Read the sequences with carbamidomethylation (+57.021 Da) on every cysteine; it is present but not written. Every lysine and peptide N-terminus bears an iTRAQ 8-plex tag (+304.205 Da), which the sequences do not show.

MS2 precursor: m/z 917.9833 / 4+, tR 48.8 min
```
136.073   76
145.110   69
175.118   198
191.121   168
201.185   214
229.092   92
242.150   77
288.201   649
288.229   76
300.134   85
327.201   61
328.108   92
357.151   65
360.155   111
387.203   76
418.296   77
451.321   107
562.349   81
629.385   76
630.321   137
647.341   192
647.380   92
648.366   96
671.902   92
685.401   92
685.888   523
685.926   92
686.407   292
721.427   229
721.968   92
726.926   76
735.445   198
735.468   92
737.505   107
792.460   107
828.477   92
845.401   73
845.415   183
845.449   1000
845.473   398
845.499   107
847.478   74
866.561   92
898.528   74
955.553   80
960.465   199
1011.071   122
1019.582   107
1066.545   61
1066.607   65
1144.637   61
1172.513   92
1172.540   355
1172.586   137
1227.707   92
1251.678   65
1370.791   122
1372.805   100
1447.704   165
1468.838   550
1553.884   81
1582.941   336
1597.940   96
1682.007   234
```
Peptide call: KEYGGLNVLVNNAGIAFQPDDPTPFDIR - 99%
Mods: only the fixed ones | Chemical formula: C152[13C]14H258N42[15N]2O49 | Precursor mass error: -11.4 ppm | Cleavages seen: 16 of 27 | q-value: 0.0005 | Protein: Carbonyl reductase (NADPH) (CBR3, A0ABI8AHP1) | Protein positions: 79-106 | Measured neutral mass: 3667.904 Da
Identified fragments:
175.118  y1
288.201  y2
647.341  y5
845.449  y7
960.465  y8
1172.540  y10
1447.704  y12
737.505  b1
866.561  b2
1370.791  b7
685.888  b7(2+)
735.445  b8(2+)
1582.941  b9
1682.007  b10
898.528  b11(2+)
955.553  b12(2+)
1019.582  b14(2+)
630.321  y5-NH3
726.926  b8-NH3(2+)
1011.071  b14-NH3(2+)
229.092  internal NN
242.150  internal AGI
327.201  internal LNV
357.151  internal NNAG
360.155  internal PFD
136.073  immonium Y

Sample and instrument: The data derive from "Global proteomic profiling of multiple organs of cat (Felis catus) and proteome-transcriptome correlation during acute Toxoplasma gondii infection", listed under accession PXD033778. Organism: Felis catus. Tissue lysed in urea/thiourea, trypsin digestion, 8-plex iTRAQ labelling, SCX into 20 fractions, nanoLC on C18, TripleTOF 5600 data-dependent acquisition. Experimental condition: time: 7 days post-infection. The digest was prepared with trypsin. Recorded on TripleTOF 5600.